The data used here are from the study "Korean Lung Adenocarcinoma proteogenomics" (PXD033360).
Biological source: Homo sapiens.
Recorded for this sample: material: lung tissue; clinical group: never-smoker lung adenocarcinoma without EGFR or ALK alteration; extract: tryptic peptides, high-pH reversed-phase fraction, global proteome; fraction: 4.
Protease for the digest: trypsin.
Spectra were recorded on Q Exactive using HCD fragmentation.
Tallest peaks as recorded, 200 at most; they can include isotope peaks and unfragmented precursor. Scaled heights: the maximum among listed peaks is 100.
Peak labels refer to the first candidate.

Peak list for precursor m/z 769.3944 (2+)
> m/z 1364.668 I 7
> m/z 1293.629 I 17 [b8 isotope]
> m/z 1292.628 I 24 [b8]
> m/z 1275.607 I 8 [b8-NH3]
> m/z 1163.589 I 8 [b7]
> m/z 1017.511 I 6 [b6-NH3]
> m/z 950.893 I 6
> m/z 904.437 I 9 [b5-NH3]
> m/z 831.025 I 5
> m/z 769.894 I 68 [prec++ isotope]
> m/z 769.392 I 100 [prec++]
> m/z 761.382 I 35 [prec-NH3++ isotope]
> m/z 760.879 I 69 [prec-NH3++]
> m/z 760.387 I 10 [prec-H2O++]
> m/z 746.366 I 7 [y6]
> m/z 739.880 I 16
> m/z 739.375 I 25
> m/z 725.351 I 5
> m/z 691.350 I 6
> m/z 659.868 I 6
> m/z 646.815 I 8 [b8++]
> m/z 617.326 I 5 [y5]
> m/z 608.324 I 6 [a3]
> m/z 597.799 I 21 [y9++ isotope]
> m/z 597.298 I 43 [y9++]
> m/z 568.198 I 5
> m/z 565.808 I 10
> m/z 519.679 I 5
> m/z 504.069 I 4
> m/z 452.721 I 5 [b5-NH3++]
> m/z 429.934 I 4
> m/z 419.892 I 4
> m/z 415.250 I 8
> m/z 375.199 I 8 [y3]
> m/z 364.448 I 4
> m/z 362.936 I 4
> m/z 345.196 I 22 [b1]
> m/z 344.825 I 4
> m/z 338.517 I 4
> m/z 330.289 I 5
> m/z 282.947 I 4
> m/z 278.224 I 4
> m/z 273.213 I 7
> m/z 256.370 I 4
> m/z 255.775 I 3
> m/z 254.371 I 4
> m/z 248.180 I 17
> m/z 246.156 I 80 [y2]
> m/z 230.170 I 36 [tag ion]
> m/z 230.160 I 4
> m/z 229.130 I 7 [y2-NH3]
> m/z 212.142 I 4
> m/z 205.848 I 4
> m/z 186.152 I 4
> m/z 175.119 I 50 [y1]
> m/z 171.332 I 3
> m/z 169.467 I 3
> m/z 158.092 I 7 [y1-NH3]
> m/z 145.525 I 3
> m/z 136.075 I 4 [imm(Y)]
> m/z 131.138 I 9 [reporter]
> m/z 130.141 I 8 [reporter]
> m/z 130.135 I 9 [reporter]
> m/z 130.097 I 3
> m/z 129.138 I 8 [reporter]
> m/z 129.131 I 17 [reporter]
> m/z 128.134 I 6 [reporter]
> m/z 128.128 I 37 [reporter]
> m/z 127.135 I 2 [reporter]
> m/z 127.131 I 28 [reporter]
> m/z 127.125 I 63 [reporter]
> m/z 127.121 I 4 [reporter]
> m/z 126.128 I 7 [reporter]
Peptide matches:
1) [TMT6plex]-DYQRELEEAR | very strong
PTMs: a TMT 6/10/11-plex tag on the N-terminus; Monoisotopic mass: 1536.7735 Da; Precursor mass error: +0.5 ppm; Intensity explained: 81%; Backbone bonds with an ion: 6 of 9; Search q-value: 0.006; Source protein: Myosin-10 (MYH10, P35580); Residues: 1656-1665; Organism: Homo sapiens; Observed mass: 1536.774 Da; Residues the ladder does not order: Y2-R4, L6-E7